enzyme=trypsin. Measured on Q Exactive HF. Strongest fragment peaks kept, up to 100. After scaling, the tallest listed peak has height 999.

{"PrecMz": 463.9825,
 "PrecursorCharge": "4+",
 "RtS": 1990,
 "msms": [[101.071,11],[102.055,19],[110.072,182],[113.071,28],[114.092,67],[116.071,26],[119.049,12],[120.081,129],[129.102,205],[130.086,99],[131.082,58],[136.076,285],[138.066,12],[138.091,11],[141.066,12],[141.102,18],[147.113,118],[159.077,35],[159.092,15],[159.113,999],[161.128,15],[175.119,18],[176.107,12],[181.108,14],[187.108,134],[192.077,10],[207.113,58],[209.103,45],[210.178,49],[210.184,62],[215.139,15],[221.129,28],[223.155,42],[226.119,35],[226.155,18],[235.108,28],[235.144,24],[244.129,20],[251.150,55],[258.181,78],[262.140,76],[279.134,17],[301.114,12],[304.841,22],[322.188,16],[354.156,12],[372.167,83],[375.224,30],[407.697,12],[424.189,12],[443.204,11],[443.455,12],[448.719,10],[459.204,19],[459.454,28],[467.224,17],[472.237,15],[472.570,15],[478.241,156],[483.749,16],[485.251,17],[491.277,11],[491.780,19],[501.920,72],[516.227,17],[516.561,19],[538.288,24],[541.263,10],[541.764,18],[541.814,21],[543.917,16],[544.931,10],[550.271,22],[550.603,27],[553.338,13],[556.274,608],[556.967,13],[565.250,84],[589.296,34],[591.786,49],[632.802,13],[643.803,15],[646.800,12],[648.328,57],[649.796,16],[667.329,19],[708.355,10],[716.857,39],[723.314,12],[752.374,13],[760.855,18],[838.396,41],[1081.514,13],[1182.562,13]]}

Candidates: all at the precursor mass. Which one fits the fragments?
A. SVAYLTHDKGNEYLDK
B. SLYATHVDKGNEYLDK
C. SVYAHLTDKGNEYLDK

It is C, SVYAHLTDKGNEYLDK.

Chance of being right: 0.99
Explained peaks: 147.113 [y1] | 262.140 [y2] | 375.224 [y3] | 538.288 [y4] | 667.329 [y5] | 838.396 [y7] | 483.749 [y8^2] | 1081.514 [y9] | 541.263 [y9^2] | 1182.562 [y10] | 591.786 [y10^2] | 648.328 [y11^2] | 716.857 [y12^2] | 478.241 [y12^3] | 752.374 [y13^2] | 501.920 [y13^3] | 556.274 [y14^3] | 589.296 [y15^3] | 187.108 [b2] | 129.102 [y1-H2O] | 130.086 [y1-NH3] | 244.129 [y2-H2O] | 159.113 [a2] | 181.108 [internal-AH-CO] | 207.113 [internal-YA-CO] | 209.103 [internal-AH] | 215.139 [internal-LT] | 223.155 [internal-HL-CO] | 235.108 [internal-YA] | 251.150 [internal-HL] | 301.114 [internal-GNE] | 322.188 [internal-AHL] | 372.167 [internal-YAH] | 467.224 [internal-HLTD] | 485.251 [internal-YAHL] | 102.055 [immonium E] | 110.072 [immonium H] | 136.076 [immonium Y]